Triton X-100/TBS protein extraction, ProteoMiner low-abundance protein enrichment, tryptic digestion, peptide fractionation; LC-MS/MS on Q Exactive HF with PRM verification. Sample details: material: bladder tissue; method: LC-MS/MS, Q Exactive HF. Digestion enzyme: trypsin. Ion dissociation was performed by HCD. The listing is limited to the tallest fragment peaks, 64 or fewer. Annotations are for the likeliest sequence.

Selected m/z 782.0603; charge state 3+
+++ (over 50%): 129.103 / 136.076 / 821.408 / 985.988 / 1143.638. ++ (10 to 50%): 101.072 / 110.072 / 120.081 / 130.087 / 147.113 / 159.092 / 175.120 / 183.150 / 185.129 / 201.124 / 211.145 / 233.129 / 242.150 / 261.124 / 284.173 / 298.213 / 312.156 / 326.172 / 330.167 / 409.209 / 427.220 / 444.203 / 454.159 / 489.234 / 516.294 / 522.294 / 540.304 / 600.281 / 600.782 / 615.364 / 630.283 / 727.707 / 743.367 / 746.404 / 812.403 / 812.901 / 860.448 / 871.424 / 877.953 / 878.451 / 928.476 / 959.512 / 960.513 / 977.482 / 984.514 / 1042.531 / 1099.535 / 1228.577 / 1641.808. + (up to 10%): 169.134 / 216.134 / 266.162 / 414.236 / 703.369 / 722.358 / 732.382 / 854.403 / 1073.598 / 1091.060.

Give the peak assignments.
147.113 is y1, 284.173 is y2, 444.203 is y3, 630.283 is y4, 743.367 is y5, 871.424 is y6, 984.514 is y7, 1099.535 is y8, 1228.577 is y9, 722.358 is y11^2+, 1641.808 is y13, 821.408 is y13^2+, 877.953 is y14^2+, 928.476 is y15^2+, 985.988 is y16^2+, 1042.531 is y17^2+, 1091.060 is y18^2+, 727.707 is y18^3+, 261.124 is b2, 489.234 is b4, 703.369 is b6, 129.103 is y1-18, 130.087 is y1-17, 266.162 is y2-18, 854.403 is y6-17, 812.403 is y13-18^2+, 812.901 is y13-17^2+, 977.482 is y16-17^2+, 233.129 is a2, 183.150 is internal PI-28, 211.145 is internal PI, 216.134 is internal SK, 242.150 is internal LQ, 312.156 is internal IDT-18, 326.172 is internal PID, 330.167 is internal IDT, 414.236 is internal PTSK, 427.220 is internal PIDT, 540.304 is internal PIDTL, 101.072 is immonium Q, 110.072 is immonium H, 136.076 is immonium Y, 159.092 is immonium W, 878.451 is y14^2+ 13C

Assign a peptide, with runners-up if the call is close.
YPIDTLPTSKEDLQLWC(+57.02)HK, probability 99%